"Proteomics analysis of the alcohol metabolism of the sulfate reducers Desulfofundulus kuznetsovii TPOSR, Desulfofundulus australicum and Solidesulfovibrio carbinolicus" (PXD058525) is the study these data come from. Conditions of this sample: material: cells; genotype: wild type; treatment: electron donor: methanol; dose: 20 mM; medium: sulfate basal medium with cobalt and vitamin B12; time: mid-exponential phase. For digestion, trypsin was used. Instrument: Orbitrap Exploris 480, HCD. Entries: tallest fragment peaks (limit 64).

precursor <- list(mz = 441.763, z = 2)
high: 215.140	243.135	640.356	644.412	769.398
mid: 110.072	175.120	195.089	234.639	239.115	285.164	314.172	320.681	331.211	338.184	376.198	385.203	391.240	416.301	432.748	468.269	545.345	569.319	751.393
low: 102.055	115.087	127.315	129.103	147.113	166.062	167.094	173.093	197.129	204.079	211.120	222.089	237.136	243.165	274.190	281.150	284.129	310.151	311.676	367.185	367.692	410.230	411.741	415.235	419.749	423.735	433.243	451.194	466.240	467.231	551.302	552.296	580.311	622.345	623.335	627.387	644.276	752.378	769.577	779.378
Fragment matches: 175.120 y1; 416.301 y3; 545.345 y4; 644.412 y5; 391.240 y6++; 239.115 b2; 338.184 b3; 467.231 b4; 580.311 b5; 627.387 y5-NH3; 211.120 a2; 102.055 immonium E; 110.072 immonium H
ID: THVELKR (confidence 99%)
Modifications: none
Elemental formula: C38H67N13O11
Theoretical neutral mass: 881.5083 Da
Matched intensity: 24%
Backbone bonds with an ion: 6 of 6
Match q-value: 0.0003
Protein match: diguanylate cyclase (C3Y92_06670, A0A4P6HKB4)
Residues: 122-128
Probable co-eluting peptide: IEATHGVR/2 at m/z 441.75, with 243.135 b2; 274.190 y2; 314.172 b3; 331.211 y3; 468.269 y4; 569.319 y5; 640.356 y6; 769.398 y7